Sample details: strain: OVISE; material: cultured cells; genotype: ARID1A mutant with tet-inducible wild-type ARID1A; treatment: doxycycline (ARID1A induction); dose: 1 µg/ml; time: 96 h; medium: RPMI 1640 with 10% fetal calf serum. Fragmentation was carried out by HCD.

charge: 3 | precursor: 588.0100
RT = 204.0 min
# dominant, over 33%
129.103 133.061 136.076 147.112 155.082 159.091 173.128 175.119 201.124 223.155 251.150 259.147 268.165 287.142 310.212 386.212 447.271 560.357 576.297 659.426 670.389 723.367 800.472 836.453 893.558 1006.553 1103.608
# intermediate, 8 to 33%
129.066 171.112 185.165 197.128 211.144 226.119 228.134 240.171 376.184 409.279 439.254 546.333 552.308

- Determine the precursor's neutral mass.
  1761.008 Da = 3 × (m/z − 1.00728).

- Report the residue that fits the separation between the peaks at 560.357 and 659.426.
  The peaks are 99.069 apart, matching valine (V) with residue mass 99.068.

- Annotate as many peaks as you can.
  y(1) +K 147.112
y(3) +ND 376.184
y(5) +SL 576.297
y(6) +F 723.367
y(7) +I 836.453
y(9) +GI 1006.553
y(10) +P 1103.608
y(10)^2+ 552.308
b(2) +HI 251.150
b(4) +PV 447.271
b(5) +L 560.357
b(6) +V 659.426
y(1)-H2O 129.103
a(2) 223.155
int PGI 268.165
int IPV 310.212
int PVLV 409.279

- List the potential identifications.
  HIPVLVPGIIFSLNDK
Reliability: 99%

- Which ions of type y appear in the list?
  y1, y3, y5, y6, y7, y9 and y10.

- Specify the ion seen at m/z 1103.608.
  m/z 1103.608 is labelled y(10), which refers to the last 10 residues (PGIIFSLNDK), charge 1+.

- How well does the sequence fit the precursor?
  The error is -6.1 ppm relative to the theoretical m/z of 588.0136.

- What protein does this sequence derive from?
  Cullin-associated NEDD8-dissociated protein 1 (CAND1, Q86VP6), residues 472 to 487.